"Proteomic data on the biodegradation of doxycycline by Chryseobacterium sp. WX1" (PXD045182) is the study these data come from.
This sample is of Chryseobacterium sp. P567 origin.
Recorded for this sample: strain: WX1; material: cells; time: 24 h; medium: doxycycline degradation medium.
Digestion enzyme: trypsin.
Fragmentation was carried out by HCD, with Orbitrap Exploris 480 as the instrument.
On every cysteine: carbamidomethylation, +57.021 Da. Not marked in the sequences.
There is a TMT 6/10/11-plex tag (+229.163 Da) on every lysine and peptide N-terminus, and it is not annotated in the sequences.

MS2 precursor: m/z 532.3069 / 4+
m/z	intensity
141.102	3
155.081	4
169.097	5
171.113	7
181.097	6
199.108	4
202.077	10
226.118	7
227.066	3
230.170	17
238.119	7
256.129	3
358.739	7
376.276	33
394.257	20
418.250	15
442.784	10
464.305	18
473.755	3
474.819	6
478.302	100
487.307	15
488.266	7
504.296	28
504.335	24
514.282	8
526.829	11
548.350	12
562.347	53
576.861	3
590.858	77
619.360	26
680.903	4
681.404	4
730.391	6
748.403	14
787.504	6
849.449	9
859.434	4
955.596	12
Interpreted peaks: y1+ at 376.276, y2+ at 504.335, y3+ at 619.360, y4+ at 748.403, y5+ at 849.449, y6++ at 473.755, b2++ at 358.739, b3+ at 787.504, b3++ at 394.257, b4++ at 442.784, b5+ at 955.596, b5++ at 478.302, b6++ at 526.829, b7++ at 562.347, b8++ at 590.858, y2-NH3+ at 487.307, y4-H2O+ at 730.391, b10-H2O++ at 680.903, int(AP-CO) at 141.102, int(GP) at 155.081, int(AP) at 169.097, int(PT-CO) at 171.113, int(PT-H2O) at 181.097, int(PT) at 199.108, int(PAG) at 226.118, int(GPT-H2O) at 238.119, int(GPT) at 256.129, whole tag at 230.170, b10-H2O++ isotope at 681.404
Proposed sequence: KEAPAPAGPTEDQK
Confidence in the match: confident
Elemental formula: C85[13C]12H159N20[15N]3O29
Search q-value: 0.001
From protein: Large-conductance mechanosensitive channel (mscL, A0A411DLW3)
Position in protein: 98-111
Neutral mass: 2125.198 Da
Residues whose order the peaks leave open: K1-E2